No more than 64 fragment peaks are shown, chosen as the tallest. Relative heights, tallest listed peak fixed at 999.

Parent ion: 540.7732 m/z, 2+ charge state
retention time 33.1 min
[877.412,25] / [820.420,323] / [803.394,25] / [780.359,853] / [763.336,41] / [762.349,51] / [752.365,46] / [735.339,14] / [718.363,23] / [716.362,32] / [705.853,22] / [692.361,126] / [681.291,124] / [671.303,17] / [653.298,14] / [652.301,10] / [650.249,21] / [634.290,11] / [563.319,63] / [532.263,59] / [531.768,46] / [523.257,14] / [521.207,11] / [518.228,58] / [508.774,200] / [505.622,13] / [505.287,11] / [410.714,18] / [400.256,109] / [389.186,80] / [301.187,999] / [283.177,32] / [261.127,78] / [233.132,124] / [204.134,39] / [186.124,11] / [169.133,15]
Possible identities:
#1 M[+15.9949]IQEYVPGK (almost certain, 99%)
Theoretical neutral mass: 1079.5321 Da | Intensity explained: 95% | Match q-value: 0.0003 | Measured neutral mass: 1079.532 Da
Peak labels: 186.124 -> y2-H2O | 204.134 -> y2 | 233.132 -> a2 | 261.127 -> b2 | 283.177 -> y3-H2O | 301.187 -> y3 | 389.186 -> b3 | 400.256 -> y4 | 410.714 -> y7²⁺ | 508.774 -> p-CH4SO²⁺ | 518.228 -> b4 | 531.768 -> p-H2O²⁺ | 532.263 -> p-NH3²⁺ | 563.319 -> y5 | 653.298 -> a5 | 681.291 -> b5 | 692.361 -> y6 | 716.362 -> b6-CH4SO | 752.365 -> a6 | 762.349 -> b6-H2O | 763.336 -> b6-NH3 | 780.359 -> b6 | 803.394 -> y7-NH3 | 820.420 -> y7 | 877.412 -> b7

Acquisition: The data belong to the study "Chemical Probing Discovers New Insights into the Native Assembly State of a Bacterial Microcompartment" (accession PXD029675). The material is from Salmonella enterica subsp. enterica serovar Typhimurium str. LT2. The enzyme used for digestion was trypsin. Acquisition: CID on Orbitrap Fusion Lumos.